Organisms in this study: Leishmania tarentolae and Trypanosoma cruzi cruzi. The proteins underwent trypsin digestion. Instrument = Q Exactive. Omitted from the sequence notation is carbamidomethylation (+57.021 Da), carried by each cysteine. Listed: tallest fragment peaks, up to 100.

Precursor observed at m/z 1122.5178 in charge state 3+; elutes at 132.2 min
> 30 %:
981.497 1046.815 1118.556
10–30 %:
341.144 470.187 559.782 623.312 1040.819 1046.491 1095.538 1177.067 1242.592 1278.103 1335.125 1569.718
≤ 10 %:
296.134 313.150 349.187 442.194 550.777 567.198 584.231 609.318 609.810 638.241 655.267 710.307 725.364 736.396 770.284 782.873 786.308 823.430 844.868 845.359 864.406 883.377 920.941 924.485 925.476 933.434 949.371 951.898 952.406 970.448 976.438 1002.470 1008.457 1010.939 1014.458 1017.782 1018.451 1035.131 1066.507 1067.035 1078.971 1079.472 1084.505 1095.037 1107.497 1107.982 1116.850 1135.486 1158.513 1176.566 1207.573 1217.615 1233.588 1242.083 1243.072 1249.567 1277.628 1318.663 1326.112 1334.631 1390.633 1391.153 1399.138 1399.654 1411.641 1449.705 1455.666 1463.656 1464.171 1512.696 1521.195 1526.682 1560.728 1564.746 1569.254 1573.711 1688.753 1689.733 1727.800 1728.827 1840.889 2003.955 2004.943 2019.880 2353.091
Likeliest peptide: DIPNEENAMYGKYLYDMTVHGTSLPSTYR
How sure: 99%
Runners-up: none close
Chemical formula: C148H221N37O49S2 | Monoisotopic mass: 3364.5380 Da | Precursor mass error: -1.9 ppm | Share of listed intensity explained: 49% | Bonds covered: 22 of 28 | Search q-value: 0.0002 | Order not fixed by the main ion series: D1-N4, P25-S26, T27-R29
Matched peaks: internal-HGT (296.134) | internal-PNE (341.144) | internal-YGK (349.187) | internal-PNEE (470.187) | y10-H2O++ (550.777) | y10++ (559.782) | internal-PNEEN (584.231) | y11++ (609.318) | y5 (623.312) | internal-PNEENA (655.267) | y13++ (725.364) | y6 (736.396) | y14++ (782.873) | y7 (823.430) | y15++ (864.406) | b8 (883.377) | y16++ (920.941) | y8 (924.485) | y9 (981.497) | y17++ (1002.470) | y18++ (1066.507) | y19++ (1095.037) | y19++ isotope (1095.538) | prec-NH3+++ (1116.850) | y10 (1118.556) | y20++ (1176.566) | y20++ isotope (1177.067) | y11 (1217.615) | y21-NH3++ (1233.588) | y21++ (1242.083) | y22++ (1277.628) | y12 (1318.663) | y23-NH3++ (1326.112) | y23++ (1334.631) | y24-NH3++ (1390.633) | y24++ (1399.138) | b25-H2O++ (1411.641) | y13 (1449.705) | b26-NH3++ (1455.666) | y25++ (1463.656) | b26++ (1464.171) | y27-NH3++ (1560.728) | y14 (1564.746) | y15 (1727.800) | y16 (1840.889) | y17 (2003.955) | y17 isotope (2004.943)